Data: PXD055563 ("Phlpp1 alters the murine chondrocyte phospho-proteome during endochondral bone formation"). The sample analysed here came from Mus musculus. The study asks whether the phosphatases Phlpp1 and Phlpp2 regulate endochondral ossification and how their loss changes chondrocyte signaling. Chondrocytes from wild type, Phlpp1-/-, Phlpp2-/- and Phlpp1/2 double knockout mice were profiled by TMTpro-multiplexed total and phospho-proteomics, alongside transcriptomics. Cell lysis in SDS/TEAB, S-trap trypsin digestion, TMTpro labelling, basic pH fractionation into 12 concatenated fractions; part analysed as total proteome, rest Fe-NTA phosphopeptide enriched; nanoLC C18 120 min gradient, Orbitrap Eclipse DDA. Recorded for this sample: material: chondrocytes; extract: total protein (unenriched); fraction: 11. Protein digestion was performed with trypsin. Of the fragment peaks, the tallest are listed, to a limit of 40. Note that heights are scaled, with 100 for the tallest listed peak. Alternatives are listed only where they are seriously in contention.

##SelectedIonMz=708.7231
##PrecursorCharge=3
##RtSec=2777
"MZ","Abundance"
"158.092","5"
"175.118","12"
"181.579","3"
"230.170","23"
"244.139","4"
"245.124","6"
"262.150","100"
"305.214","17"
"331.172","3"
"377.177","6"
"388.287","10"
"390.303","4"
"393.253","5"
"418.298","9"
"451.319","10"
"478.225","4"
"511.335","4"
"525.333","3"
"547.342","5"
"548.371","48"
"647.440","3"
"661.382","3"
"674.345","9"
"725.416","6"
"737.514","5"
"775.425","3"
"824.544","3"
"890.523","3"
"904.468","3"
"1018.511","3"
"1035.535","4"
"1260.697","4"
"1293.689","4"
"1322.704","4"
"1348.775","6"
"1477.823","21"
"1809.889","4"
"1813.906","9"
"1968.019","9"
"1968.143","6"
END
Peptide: [TMTpro]-LENNENK[TMTpro]PVTN[Deamidated]SR [0.99]
Theoretical neutral mass: 2123.1468 Da
Precursor mass error: +0.3 ppm
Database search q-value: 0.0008
Source protein: YTH domain-containing family protein 2 (Ythdf2, Q91YT7)
Organism: Mus musculus
Order not fixed by the main ion series: P8-V9
Annotated peaks: y1-NH3 (158.092), y1 (175.118), y2-H2O (244.139), y2-NH3 (245.124), y2 (262.150), tag ion (305.214), y3 (377.177), a1 (390.303), b1 (418.298), y4 (478.225), b2 (547.342), b3 (661.382), y6 (674.345), b4 (775.425), b5 (904.468), b6 (1018.511)